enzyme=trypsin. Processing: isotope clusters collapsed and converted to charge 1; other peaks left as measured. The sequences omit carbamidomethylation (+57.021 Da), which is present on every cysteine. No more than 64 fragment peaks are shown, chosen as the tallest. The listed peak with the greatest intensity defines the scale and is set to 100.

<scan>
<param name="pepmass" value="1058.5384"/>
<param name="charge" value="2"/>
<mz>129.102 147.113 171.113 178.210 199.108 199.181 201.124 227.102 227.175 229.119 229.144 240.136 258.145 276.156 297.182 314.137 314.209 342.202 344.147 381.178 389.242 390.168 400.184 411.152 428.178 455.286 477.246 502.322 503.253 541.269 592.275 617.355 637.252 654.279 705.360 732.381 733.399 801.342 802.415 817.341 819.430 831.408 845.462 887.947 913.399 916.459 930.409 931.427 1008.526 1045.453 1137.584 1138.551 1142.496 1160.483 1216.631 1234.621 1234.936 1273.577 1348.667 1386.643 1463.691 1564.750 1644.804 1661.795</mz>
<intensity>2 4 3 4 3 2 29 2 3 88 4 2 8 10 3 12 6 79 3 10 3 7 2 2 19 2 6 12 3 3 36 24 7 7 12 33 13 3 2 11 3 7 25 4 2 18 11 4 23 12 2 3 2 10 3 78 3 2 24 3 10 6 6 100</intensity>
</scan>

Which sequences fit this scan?
DLILPTDNPEYLN(deam)DLIEK 99%

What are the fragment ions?
129.102: y1-H2O
147.113: y1
171.113: PT-CO internal
199.108: PT internal
199.181: LI-CO internal
201.124: a2
227.102: PE internal
227.175: LI internal
229.119: b2
258.145: y2-H2O
276.156: y2
314.137: PTD internal
314.209: a3
342.202: b3
344.147: LN(deam)D internal
389.242: y3
390.168: PEY internal
428.178: PTDN internal
455.286: b4
502.322: y4
503.253: PEYL internal
617.355: y5
654.279: PTDNPE internal
732.381: y6
831.408: y14 2+
845.462: y7
887.947: y15 2+
1008.526: y8
1137.584: y9
1234.621: y10
1348.667: y11
1463.691: y12
1564.750: y13
1661.795: y14

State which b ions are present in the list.
b2, b3 and b4.

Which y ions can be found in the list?
y1, y2, y3, y4, y5, y6, y7, y8, y9, y10, y11, y12, y13, y14 and y15.

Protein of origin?
Large ribosomal subunit protein uL4m (LOC113497612, A0A7E5VXE2, Trichoplusia ni), residues 185 to 202.